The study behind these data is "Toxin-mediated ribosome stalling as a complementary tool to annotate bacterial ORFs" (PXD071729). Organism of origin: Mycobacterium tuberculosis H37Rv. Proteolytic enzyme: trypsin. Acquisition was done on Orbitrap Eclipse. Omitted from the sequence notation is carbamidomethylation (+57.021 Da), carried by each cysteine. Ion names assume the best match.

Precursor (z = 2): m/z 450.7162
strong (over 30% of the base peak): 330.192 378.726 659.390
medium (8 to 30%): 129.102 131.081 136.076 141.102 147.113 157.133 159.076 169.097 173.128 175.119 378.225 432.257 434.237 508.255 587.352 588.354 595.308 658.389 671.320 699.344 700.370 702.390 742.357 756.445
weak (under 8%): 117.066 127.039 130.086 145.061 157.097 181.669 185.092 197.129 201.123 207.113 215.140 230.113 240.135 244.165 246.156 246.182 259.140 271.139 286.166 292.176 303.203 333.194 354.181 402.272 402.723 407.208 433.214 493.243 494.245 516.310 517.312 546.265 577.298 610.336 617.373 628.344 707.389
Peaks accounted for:
a2 131.081
y6 742.357
y4 508.255
y5 671.320
b2 159.076
y1 175.119
imm(Y) 136.076
b3 230.113
y2-NH3 259.140
y3 407.208
Ranking: {"SAAYTMTR": "99%"}
Modified residues: none
Calculated mass: 899.4171 Da
Error: +0.8 ppm
Matched intensity: 21%
Bonds covered: 5 of 7
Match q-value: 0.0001
Protein: Putative S-adenosyl-L-methionine-dependent methyltransferase Rv0726c (Rv0726c, P9WFI7)
Taxon: Mycobacterium tuberculosis
Observed mass: 899.418 Da
Order not shown by the fragments: S1-A2, M6-T7